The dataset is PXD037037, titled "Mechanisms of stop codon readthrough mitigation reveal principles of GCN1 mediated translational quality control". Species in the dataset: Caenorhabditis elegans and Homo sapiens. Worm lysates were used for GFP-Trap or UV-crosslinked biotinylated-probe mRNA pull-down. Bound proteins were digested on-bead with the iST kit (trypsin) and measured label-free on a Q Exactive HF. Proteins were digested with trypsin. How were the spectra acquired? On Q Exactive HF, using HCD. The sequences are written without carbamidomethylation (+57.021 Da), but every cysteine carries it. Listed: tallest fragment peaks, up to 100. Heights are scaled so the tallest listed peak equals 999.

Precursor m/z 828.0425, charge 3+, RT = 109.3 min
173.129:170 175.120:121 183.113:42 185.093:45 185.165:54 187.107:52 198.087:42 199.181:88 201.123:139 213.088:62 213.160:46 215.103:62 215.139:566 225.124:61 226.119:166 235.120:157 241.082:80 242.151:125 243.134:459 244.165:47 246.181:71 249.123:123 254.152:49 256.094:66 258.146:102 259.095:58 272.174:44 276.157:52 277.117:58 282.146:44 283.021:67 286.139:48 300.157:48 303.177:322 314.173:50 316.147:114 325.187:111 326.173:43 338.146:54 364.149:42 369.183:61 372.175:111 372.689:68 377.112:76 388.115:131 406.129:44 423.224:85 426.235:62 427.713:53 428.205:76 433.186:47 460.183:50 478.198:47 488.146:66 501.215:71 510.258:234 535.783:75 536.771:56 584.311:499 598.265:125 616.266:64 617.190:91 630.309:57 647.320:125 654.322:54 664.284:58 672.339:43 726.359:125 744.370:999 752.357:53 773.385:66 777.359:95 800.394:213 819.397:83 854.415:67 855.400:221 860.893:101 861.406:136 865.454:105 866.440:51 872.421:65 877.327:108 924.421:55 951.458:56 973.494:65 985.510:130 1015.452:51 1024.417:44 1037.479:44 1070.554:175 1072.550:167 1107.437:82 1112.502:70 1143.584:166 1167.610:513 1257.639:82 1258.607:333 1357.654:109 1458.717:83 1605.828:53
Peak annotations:
y2 +EK	276.157
y3 +F	423.224
y4 +S	510.258
y5 +H	647.320
y6 +P	744.370
y6^2	372.689
y7 +Q	872.421
y8 +L	985.510
y9 +S	1072.550
y9^2	536.771
y10 +A	1143.584
y11 +D	1258.607
y12 +V	1357.654
y13 +T	1458.717
b2 +LE	243.134
b3 +E	372.175
b4 +E	501.215
b7 +M[Oxidation]ND	877.327
y2-H2O	258.146
y6-H2O	726.359
y7-H2O	854.415
y7-NH3	855.400
y7-H2O^2	427.713
y7-NH3^2	428.205
b2-H2O	225.124
b9-H2O	1107.437
a2	215.139
int TV-CO	173.129
int TV-H2O	183.113
int VD-CO	187.107
int TV	201.123
int VD	215.103
int QP	226.119
int PH	235.120
int LQ	242.151
int FT	249.123
int FE	277.117
int VDA	286.139
int DFT	364.149
int M[Oxidation]ND	377.112
int EEM[Oxidation]-H2O	388.115
int EEM[Oxidation]	406.129
int SLQP	426.235
int PHSFE	598.265
Best candidate: LEEEM[Oxidation]NDFTVDASLQPHSFEK [secure]
PTMs: oxidation on M5 | Calculated monoisotopic mass: 2481.1006 Da | Precursor mass error: +2.0 ppm | Intensity explained: 56% | Cleavages seen: 16 of 20 | Protein: Transcription initiation factor TFIID subunit 5 (CELE_K09E9.3, A0A5E4LZ74) | Residues: 225-245 | Species: Caenorhabditis elegans | Measured neutral mass: 2481.106 Da | Order not shown by the fragments: L1-E2, M5-D7, E20-K21